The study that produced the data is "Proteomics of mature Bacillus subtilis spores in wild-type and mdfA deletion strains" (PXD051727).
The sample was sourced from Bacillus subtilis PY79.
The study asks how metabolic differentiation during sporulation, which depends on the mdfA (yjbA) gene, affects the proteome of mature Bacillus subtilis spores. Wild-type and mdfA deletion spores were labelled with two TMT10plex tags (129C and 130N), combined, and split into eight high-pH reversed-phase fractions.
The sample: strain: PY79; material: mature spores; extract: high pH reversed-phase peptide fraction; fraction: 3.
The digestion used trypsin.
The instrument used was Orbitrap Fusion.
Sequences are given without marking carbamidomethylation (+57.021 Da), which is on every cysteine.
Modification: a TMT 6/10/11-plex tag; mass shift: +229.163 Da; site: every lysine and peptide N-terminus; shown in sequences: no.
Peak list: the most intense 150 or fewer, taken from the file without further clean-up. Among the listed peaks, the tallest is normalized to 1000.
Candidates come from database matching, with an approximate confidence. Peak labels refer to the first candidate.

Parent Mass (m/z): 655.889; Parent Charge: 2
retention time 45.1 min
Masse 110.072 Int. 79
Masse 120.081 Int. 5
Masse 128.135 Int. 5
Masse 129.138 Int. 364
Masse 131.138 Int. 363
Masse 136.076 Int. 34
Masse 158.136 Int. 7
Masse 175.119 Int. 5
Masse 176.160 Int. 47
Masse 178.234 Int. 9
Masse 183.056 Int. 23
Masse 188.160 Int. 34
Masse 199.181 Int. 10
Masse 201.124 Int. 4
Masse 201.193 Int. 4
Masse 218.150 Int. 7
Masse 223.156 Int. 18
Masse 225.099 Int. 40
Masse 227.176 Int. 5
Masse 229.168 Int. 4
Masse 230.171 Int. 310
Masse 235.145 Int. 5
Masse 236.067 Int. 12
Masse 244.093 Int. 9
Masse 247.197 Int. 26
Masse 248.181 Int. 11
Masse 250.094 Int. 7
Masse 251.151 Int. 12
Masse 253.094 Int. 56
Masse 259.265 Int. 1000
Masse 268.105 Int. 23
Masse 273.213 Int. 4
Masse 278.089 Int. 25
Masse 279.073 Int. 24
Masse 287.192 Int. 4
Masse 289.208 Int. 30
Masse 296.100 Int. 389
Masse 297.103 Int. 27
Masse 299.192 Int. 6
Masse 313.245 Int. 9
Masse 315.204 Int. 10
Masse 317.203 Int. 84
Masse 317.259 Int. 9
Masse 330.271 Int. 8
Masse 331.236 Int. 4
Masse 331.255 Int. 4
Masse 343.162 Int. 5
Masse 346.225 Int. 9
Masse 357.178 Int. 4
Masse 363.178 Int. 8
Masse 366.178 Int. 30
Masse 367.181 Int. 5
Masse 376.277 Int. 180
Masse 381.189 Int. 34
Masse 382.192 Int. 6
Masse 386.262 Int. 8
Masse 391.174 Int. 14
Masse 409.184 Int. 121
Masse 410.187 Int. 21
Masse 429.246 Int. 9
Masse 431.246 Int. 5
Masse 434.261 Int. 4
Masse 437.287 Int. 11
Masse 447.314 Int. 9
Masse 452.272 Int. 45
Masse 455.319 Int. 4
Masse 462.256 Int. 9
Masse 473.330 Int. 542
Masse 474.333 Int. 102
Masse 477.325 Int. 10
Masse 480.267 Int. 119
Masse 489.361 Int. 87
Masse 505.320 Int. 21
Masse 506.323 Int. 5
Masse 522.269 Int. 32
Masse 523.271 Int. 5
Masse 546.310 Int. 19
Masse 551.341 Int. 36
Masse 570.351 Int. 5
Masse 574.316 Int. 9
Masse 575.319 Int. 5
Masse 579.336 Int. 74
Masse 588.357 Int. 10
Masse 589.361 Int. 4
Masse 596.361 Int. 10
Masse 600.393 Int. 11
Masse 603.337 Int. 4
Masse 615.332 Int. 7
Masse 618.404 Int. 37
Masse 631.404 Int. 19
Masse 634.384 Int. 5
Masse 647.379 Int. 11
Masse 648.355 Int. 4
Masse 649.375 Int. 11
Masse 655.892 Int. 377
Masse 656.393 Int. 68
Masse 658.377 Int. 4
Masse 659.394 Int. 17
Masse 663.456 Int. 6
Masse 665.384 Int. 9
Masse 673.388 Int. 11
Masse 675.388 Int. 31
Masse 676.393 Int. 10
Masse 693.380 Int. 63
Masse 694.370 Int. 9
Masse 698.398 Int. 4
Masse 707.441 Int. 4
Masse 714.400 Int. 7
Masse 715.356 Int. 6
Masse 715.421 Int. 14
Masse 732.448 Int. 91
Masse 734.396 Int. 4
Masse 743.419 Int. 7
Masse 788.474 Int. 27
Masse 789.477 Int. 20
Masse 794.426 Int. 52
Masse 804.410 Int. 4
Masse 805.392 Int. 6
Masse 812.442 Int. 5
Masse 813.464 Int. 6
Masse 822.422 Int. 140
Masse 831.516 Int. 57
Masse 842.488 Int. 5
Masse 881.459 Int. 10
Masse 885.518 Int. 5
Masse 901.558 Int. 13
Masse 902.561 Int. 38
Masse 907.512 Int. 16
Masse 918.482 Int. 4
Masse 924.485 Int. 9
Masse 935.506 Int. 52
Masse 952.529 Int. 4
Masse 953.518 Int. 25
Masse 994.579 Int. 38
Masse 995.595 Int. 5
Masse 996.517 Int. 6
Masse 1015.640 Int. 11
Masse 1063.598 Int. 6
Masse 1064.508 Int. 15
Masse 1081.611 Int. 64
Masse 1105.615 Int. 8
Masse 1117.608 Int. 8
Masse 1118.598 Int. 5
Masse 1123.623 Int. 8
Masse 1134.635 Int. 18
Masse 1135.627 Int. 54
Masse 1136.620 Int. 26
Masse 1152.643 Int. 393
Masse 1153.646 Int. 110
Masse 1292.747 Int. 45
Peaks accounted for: 376.277 y1, 489.361 y2, 618.404 y3, 732.448 y4, 831.516 y5, 994.579 y6, 317.203 b1, 480.267 b2, 579.336 b3, 693.380 b4, 822.422 b5, 935.506 b6, 600.393 y3-H2O, 715.421 y4-NH3, 462.256 b2-H2O, 804.410 b5-H2O, 805.392 b5-NH3, 918.482 b6-NH3, 289.208 a1, 452.272 a2, 551.341 a3, 665.384 a4, 794.426 a5, 907.512 a6, 647.379 parent-NH3++, 655.892 parent++, 343.162 internal VNE, 357.178 internal NEL, 136.076 imm Y, 230.171 whole tag, 128.135 tag reporter, 129.138 tag reporter, 131.138 tag reporter, 656.393 parent++ M+1
Assignment: SYVNELK
Match confidence: very high, 99%
Modifications: only the fixed ones
Elemental formula: C54[13C]8H101N11[15N]2O17
Calculated mass: 1309.7647 Da
Bonds covered: 6 of 6
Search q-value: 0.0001
Source protein: Probable inactive metalloprotease YmfF (ymfF, O31764)
Observed mass: 1309.763 Da
Order not shown by the fragments: none